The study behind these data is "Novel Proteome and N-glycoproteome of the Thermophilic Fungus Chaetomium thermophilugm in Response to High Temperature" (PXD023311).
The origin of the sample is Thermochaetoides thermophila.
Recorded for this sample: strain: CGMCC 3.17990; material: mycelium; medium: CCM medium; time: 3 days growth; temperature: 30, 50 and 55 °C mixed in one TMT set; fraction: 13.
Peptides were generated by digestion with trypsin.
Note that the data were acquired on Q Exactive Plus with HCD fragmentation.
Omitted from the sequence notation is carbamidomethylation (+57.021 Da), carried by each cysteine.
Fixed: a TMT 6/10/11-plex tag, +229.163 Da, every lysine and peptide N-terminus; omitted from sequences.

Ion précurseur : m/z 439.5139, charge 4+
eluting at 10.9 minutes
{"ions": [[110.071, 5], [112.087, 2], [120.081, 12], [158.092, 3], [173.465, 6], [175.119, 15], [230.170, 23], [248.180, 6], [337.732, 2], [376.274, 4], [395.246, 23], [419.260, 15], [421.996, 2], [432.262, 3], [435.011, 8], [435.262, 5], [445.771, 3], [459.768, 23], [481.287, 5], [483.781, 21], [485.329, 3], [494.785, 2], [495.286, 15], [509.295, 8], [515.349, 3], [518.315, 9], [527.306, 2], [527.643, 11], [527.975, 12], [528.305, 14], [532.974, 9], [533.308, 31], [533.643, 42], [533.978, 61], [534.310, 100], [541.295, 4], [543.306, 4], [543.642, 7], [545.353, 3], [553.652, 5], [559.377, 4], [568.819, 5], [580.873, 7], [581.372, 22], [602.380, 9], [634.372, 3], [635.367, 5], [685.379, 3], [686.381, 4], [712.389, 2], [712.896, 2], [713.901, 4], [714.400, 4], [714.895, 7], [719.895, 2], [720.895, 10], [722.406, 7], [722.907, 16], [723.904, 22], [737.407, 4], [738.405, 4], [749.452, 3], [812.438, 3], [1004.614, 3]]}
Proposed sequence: SKDEAFSKR [almost certain]
Formula: C69[13C]12H134N17[15N]3O22
Calculated monoisotopic mass: 1754.0295 Da
Precursor error: -1.7 ppm
Intensity explained: 33%
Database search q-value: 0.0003
Protein match: Ribosome-associated molecular chaperone SSB1 (SSB1, G0SCU5)
Position in protein: 532-540
Peaks accounted for: 230.170: intact tag, 395.246: b(3)++, 459.768: b(4)++, 483.781: y(6)++, 175.119: y(1), 495.286: b(5)++, 419.260: y(5)++, 528.305: b(8)+++ M+2, 120.081: immonium F, 527.975: b(8)+++ M+1, 527.643: b(8)+++, 602.380: y(3)-NH3, 435.011: parent-H2O++++, 568.819: b(6)++, 435.262: parent-H2O++++ M+1, 541.295: y(7)++, 749.452: y(4)-NH3, 515.349: y(2)-NH3, 158.092: y(1)-NH3, 112.087: immonium R-NH3, 337.732: b(2)++